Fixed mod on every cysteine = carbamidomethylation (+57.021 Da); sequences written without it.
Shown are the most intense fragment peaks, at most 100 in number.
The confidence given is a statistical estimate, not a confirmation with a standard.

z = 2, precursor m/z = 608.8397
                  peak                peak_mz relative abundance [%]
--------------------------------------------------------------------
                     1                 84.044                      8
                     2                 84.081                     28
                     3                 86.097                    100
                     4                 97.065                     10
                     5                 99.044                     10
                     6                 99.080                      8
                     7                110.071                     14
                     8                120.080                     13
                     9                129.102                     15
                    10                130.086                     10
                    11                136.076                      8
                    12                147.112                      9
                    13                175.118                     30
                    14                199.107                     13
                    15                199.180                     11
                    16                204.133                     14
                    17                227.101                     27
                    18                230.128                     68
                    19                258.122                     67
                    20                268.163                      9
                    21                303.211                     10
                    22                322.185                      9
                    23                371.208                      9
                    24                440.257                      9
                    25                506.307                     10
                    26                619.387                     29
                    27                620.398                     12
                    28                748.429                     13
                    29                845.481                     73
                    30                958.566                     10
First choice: [-17.0265]-QFLPEIAIFR (99%)
Elemental formula: C60H89N13O14
Mass error: -0.3 ppm
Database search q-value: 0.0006
From protein: Uncharacterized protein (110675609, A0A6I8U0E2)
Marked peaks: 175.118 is y(1); 322.185 is y(2); 506.307 is y(4); 619.387 is y(5); 748.429 is y(6); 845.481 is y(7); 958.566 is y(8); 84.044 is a(1); 199.107 is PE-CO internal; 227.101 is PE internal; 86.097 is Imm-L/I; 120.080 is Imm-F

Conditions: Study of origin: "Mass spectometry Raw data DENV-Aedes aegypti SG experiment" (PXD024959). Species in the dataset: Aedes aegypti and Dengue virus. Protease used: trypsin.